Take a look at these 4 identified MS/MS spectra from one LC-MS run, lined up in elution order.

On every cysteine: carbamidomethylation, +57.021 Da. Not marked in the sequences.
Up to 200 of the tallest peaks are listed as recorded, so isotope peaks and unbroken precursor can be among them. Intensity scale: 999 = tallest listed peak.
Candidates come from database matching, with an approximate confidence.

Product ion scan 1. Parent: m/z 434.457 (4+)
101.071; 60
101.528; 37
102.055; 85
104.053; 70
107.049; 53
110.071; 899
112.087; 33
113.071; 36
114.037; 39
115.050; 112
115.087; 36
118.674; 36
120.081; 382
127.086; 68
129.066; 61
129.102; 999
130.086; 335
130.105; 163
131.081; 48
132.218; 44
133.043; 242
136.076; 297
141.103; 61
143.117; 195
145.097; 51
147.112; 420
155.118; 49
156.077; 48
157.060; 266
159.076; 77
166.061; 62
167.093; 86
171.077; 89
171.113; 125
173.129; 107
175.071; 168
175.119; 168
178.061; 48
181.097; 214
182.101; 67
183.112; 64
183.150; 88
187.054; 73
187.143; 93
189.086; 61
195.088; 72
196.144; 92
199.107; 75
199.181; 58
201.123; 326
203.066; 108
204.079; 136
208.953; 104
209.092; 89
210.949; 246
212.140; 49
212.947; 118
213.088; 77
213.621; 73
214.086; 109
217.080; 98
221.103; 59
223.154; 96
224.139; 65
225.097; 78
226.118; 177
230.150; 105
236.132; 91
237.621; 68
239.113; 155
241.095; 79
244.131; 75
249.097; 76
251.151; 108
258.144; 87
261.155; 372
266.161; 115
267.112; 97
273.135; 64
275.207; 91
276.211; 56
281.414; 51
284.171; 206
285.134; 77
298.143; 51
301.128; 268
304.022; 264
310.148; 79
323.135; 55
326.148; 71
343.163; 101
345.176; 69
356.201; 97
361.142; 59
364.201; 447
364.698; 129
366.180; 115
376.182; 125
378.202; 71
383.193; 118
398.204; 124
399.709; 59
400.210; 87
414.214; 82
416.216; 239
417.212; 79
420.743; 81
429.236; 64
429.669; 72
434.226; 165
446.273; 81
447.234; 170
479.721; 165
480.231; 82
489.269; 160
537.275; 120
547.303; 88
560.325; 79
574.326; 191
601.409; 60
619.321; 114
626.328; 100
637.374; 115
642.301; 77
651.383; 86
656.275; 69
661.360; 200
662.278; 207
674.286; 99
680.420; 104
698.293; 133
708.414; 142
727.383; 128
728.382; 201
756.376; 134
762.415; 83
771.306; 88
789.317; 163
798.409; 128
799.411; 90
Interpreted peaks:
147.11,y1+
261.16,y2+
131.08,y2++
376.18,y3+
489.27,y4+
626.33,y5+
727.38,y6+
798.41,y7+
399.71,y7++
479.72,y8++
230.15,b2+
345.18,b3+
416.22,b4+
662.28,b6+
129.10,y1-H2O+
130.09,y1-NH3+
244.13,y2-NH3+
236.13,y4-H2O++
212.14,b2-H2O+
398.20,b4-H2O+
323.14,b6-NH3++
343.16,int(IDN)
366.18,int(HID)
104.05,immonium M
110.07,immonium H
133.04,immonium C(cam)
130.11,y1-H2O+ isotope
400.21,y7++ isotope
728.38,y6+ isotope
799.41,y7+ isotope
Rank 1: TKDAMDICATHIDNK picked at isotope +2 (99%)
Formula: C70H117N21O26S2; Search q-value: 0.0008; Source protein: Uncharacterized protein (HCBAA847_1351, A0AAI8MNN9); Location: 323-337

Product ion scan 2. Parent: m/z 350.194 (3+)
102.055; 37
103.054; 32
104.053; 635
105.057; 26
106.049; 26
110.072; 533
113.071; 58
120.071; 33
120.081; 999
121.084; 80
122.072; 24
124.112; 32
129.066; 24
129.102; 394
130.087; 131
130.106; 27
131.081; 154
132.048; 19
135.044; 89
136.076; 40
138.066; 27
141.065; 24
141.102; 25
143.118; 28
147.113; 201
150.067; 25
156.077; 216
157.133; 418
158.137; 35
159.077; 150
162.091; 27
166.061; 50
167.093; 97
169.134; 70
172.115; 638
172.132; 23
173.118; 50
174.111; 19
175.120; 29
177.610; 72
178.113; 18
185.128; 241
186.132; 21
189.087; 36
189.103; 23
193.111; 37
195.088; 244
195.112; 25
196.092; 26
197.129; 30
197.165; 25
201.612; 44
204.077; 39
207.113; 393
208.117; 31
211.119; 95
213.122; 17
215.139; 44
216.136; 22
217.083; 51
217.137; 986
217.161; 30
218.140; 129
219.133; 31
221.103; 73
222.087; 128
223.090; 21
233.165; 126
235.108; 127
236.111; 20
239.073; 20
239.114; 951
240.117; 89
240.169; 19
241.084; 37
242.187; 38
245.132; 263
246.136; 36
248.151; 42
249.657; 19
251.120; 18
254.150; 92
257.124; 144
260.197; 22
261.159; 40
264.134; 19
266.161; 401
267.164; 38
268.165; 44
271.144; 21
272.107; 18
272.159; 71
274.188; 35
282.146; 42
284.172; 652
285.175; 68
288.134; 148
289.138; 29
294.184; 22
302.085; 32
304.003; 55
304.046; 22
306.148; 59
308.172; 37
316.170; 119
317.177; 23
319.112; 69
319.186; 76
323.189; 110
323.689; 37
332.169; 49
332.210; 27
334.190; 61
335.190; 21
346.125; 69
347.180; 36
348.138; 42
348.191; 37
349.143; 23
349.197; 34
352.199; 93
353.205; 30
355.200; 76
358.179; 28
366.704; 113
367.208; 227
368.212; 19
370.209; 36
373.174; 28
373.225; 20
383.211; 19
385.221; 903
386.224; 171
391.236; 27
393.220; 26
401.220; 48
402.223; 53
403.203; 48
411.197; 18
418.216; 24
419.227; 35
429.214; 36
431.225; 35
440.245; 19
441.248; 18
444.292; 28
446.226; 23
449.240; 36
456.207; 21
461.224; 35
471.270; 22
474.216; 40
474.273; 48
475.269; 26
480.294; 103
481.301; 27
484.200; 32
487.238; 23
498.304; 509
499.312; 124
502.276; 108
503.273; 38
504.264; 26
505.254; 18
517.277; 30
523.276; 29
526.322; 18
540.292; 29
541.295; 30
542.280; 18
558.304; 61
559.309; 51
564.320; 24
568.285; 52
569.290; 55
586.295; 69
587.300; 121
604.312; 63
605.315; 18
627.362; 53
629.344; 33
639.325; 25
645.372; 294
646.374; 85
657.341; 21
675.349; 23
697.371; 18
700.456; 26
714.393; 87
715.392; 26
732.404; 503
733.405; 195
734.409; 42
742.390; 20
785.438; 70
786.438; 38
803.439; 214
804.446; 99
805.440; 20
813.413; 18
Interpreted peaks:
147.11,y1+
284.17,y2+
385.22,y3+
193.11,y3++
498.30,y4+
249.66,y4++
645.37,y5+
323.19,y5++
732.40,y6+
366.70,y6++
803.44,y7+
402.22,y7++
245.13,b2+
316.17,b3+
403.20,b4+
129.10,y1-H2O+
130.09,y1-NH3+
266.16,y2-H2O+
367.21,y3-H2O+
480.29,y4-H2O+
627.36,y5-H2O+
714.39,y6-H2O+
393.22,y7-H2O++
217.14,a2+
131.08,int(AS-CO)
141.07,int(AS-H2O)
157.13,int(LA-CO)
159.08,int(AS)
185.13,int(LA)
197.13,int(IT-H2O)
207.11,int(SF-CO)
211.12,int(TH-CO)
215.14,int(IT)
221.10,int(TH-H2O)
233.17,int(FI-CO)
235.11,int(SF)
239.11,int(TH)
254.15,int(LAS-H2O)
261.16,int(FI)
272.16,int(LAS)
334.19,int(ITH-H2O)
348.19,int(SFI)
352.20,int(ITH)
419.23,int(LASF)
449.24,int(SFIT)
104.05,immonium M
110.07,immonium H
120.08,immonium F
105.06,immonium M isotope
121.08,immonium F isotope
130.11,y1-H2O+ isotope
158.14,int(LA-CO) isotope
186.13,int(LA) isotope
208.12,int(SF-CO) isotope
218.14,a2+ isotope
236.11,int(SF) isotope
240.12,int(TH) isotope
246.14,b2+ isotope
267.16,y2-H2O+ isotope
285.18,y2+ isotope
323.69,y5++ isotope
335.19,int(ITH-H2O) isotope
353.21,int(ITH) isotope
368.21,y3-H2O+ isotope
386.22,y3+ isotope
481.30,y4-H2O+ isotope
499.31,y4+ isotope
646.37,y5+ isotope
715.39,y6-H2O+ isotope
733.41,y6+ isotope
734.41,y6+ 2nd isotope
804.45,y7+ isotope
Rank 1: MLASFITHK picked at isotope +1 (99%)
Formula: C48H78N12O12S; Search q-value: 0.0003; Source protein: Ferrochelatase (hemH, A0AAI8QG55); Location: 34-42

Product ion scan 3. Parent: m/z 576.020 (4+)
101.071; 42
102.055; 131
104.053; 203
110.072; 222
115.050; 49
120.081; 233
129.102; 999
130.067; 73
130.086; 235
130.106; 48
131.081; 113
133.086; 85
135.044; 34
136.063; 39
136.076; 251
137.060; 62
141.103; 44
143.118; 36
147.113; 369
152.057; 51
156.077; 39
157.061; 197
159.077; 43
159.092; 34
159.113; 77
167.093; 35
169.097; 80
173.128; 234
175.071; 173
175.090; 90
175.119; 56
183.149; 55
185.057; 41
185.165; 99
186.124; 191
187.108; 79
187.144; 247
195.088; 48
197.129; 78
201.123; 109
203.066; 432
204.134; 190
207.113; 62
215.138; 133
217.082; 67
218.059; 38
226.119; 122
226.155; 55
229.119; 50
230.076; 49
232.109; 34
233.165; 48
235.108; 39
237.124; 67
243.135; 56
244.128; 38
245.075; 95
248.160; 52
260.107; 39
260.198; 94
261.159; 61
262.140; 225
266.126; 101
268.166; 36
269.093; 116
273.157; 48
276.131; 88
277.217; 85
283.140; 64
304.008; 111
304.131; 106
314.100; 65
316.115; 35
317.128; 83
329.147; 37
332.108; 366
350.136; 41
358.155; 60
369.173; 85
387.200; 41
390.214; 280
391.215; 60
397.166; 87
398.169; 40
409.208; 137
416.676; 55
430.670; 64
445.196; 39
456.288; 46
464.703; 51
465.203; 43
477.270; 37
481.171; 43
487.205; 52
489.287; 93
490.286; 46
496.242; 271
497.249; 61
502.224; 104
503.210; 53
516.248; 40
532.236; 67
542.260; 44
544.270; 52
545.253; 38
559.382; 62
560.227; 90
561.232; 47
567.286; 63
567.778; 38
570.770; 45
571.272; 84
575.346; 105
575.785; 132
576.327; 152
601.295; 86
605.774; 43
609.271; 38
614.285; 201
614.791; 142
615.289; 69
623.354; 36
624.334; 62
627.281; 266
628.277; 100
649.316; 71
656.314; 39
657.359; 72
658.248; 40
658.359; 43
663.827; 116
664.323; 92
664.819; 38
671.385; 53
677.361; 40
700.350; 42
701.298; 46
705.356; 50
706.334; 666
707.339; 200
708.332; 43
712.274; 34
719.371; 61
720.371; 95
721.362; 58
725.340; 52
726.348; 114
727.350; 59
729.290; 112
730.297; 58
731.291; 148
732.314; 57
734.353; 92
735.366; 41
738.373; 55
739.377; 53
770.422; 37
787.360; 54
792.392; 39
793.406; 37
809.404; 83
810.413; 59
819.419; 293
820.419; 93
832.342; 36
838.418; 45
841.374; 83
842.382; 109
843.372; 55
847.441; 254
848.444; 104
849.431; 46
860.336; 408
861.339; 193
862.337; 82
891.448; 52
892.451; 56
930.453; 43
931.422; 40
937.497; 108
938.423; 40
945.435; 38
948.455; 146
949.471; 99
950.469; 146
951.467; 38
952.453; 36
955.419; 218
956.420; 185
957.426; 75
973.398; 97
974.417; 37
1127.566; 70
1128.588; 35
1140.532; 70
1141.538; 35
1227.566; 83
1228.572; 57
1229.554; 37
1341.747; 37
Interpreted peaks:
147.11,y1+
262.14,y2+
409.21,y3+
496.24,y4+
627.28,y5+
726.35,y6+
841.37,y7+
955.42,y8+
542.26,y9++
1140.53,y10+
570.77,y10++
1227.57,y11+
614.29,y11++
663.83,y12++
720.37,y13++
260.11,b3+
397.17,b4+
560.23,b5+
731.29,b7+
860.34,b8+
430.67,b8++
787.36,b15++
129.10,y1-H2O+
130.09,y1-NH3+
244.13,y2-H2O+
609.27,y5-H2O+
708.33,y6-H2O+
605.77,y11-NH3++
175.09,a2+
232.11,a3+
369.17,a4+
532.24,a5+
832.34,a8+
266.13,int(AGH)
273.16,int(SGK)
329.15,int(NDV)
350.14,int(SFD)
387.20,int(SGKN)
481.17,int(MSFD)
102.06,immonium E
104.05,immonium M
110.07,immonium H
120.08,immonium F
136.08,immonium Y
130.11,y1-H2O+ isotope
398.17,b4+ isotope
497.25,y4+ isotope
561.23,b5+ isotope
571.27,y10++ isotope
614.79,y11++ isotope
615.29,y11++ 2nd isotope
664.32,y12++ isotope
664.82,y12++ 2nd isotope
727.35,y6+ isotope
842.38,y7+ isotope
861.34,b8+ isotope
862.34,b8+ 2nd isotope
956.42,y8+ isotope
957.43,y8+ 2nd isotope
1141.54,y10+ isotope
1228.57,y11+ isotope
Rank 1: MAGHYGNELVSGKNDVMSFDK picked at isotope +2 (99%)
Formula: C98H151N27O33S2; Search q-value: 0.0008; Source protein: 50S ribosomal protein L3 (rplC, A0AAI8MLM1); Location: 147-167

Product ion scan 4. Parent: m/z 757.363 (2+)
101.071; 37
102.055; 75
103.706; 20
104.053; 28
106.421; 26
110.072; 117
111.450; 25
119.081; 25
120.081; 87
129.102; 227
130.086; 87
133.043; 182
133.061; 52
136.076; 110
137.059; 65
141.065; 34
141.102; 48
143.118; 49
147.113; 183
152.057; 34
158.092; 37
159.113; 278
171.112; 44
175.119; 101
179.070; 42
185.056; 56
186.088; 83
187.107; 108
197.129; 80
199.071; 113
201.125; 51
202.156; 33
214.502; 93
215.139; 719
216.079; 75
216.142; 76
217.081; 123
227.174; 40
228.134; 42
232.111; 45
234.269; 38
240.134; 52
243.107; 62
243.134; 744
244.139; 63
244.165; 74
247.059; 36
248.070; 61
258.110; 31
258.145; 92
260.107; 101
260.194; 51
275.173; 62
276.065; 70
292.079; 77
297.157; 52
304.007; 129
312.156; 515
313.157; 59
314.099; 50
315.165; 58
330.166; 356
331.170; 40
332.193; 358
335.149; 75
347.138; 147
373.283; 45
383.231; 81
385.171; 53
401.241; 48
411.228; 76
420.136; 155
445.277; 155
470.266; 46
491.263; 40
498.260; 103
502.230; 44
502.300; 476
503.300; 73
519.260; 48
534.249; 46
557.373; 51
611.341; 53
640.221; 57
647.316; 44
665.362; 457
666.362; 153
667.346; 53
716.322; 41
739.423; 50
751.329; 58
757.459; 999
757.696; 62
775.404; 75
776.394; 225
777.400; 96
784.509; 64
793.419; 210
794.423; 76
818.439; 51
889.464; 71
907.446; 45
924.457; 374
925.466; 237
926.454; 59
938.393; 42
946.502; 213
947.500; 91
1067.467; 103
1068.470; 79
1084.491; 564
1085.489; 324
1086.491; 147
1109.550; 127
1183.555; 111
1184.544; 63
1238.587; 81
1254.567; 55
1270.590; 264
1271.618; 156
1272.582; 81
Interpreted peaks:
147.11,y1+
275.17,y2+
332.19,y3+
445.28,y4+
502.30,y5+
665.36,y6+
793.42,y7+
924.46,y8+
1084.49,y9+
1183.56,y10+
1270.59,y11+
243.13,b2+
330.17,b3+
129.10,y1-H2O+
130.09,y1-NH3+
258.15,y2-NH3+
315.17,y3-NH3+
776.39,y7-NH3+
1067.47,y9-NH3+
312.16,b3-H2O+
411.23,b4-H2O+
215.14,a2+
143.12,int(GL-CO)
158.09,int(GQ-CO)
159.11,int(SV-CO)
171.11,int(GL)
186.09,int(GQ)
187.11,int(SV)
199.07,int(ES-H2O)
217.08,int(ES)
228.13,int(GLG)
232.11,int(VC-CO)
260.11,int(VC)
292.08,int(CM)
347.14,int(SVC)
420.14,int(CMQ)
101.07,immonium Q
102.06,immonium E
104.05,immonium M
133.04,immonium C(cam)
136.08,immonium Y
216.14,a2+ isotope
244.14,b2+ isotope
313.16,b3-H2O+ isotope
331.17,b3+ isotope
503.30,y5+ isotope
666.36,y6+ isotope
777.40,y7-NH3+ isotope
794.42,y7+ isotope
925.47,y8+ isotope
1068.47,y9-NH3+ isotope
1085.49,y9+ isotope
1086.49,y9+ 2nd isotope
Rank 1: LESVCMQYGLGQK picked at isotope +1 (99%)
Formula: C64H105N17O21S2; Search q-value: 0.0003; Source protein: Transcriptional activator (flgR, A0AAI8MMB7); Location: 327-339

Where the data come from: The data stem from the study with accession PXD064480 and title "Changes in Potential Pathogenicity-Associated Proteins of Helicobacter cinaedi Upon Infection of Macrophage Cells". The sample analysed here came from Helicobacter cinaedi CCUG 18818 = ATCC BAA-847. Experimental condition: strain: ATCC BAA-847. The peptides result from digestion with trypsin. Recorded on Q Exactive HF.